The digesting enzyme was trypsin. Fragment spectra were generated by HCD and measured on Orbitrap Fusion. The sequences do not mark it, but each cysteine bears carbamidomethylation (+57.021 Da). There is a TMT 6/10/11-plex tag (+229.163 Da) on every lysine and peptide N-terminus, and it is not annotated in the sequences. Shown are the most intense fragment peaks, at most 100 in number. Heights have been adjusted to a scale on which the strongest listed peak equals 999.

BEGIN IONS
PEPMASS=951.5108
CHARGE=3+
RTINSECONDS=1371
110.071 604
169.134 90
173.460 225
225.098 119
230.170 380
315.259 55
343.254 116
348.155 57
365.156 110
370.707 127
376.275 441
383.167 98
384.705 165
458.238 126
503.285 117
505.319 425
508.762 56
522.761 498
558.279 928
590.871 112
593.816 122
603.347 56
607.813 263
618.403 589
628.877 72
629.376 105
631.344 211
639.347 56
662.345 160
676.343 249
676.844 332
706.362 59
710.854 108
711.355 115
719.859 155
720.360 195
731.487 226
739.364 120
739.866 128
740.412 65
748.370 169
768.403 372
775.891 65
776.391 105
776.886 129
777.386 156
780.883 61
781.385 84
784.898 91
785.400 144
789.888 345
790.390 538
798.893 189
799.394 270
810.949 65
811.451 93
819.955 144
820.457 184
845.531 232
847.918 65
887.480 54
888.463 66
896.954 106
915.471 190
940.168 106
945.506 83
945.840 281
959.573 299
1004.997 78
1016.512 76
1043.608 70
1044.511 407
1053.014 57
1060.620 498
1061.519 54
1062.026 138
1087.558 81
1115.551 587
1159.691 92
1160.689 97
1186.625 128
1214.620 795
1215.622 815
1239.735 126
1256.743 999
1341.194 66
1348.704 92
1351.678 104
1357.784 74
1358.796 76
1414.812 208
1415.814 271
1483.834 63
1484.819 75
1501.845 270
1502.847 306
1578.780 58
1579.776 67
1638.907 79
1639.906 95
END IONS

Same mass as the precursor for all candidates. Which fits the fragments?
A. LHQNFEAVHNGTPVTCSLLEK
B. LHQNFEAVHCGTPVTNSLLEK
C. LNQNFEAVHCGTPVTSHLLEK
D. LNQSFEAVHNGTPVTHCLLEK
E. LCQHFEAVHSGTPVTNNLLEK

E fits best.

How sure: firm, 99%
Fragment annotation:
  110.071 Imm-H
  225.098 int(HS)
  230.170 tag ion
  315.259 a1
  343.254 b1
  348.155 int(FEA)
  376.275 y1
  383.167 int(HSGT)
  384.705 b4^2
  458.238 b5^2
  503.285 b2
  505.319 y2
  522.761 b6^2
  558.279 b7^2
  603.347 a3
  607.813 b8^2
  618.403 y3
  628.877 y9^2
  629.376 y9^2+i
  631.344 b3
  639.347 int(PVTNNL)
  676.343 b9^2
  676.844 b9^2+i
  710.854 b10-H2O^2
  711.355 b10-H2O^2+i
  719.859 b10^2
  720.360 b10^2+i
  731.487 y4
  739.364 b11-H2O^2
  739.866 b11-H2O^2+i
  740.412 a4
  748.370 b11^2
  768.403 b4
  789.888 b12-H2O^2
  790.390 b12-H2O^2+i
  798.893 b12^2
  799.394 b12^2+i
  810.949 y13-H2O^2
  811.451 y13-H2O^2+i
  819.955 y13^2
  820.457 y13^2+i
  845.531 y5
  887.480 a5
  896.954 b14^2
  915.471 b5
  945.506 parent-H2O^3
  945.840 parent-NH3^3
  959.573 y6
  1016.512 a6
  1044.511 b6
  1053.014 b17-NH3^2
  1060.620 y7
  1061.519 b17^2
  1087.558 a7
  1115.551 b7
  1159.691 y8
  1160.689 y8+i
  1186.625 a8
  1214.620 b8
  1215.622 b8+i
  1256.743 y9
  1351.678 b9
  1357.784 y10
  1358.796 y10+i
  1414.812 y11
  1415.814 y11+i
  1483.834 y12-H2O
  1484.819 y12-NH3
  1501.845 y12
  1502.847 y12+i
  1578.780 b12-H2O
  1579.776 b12-H2O+i
  1638.907 y13
  1639.906 y13+i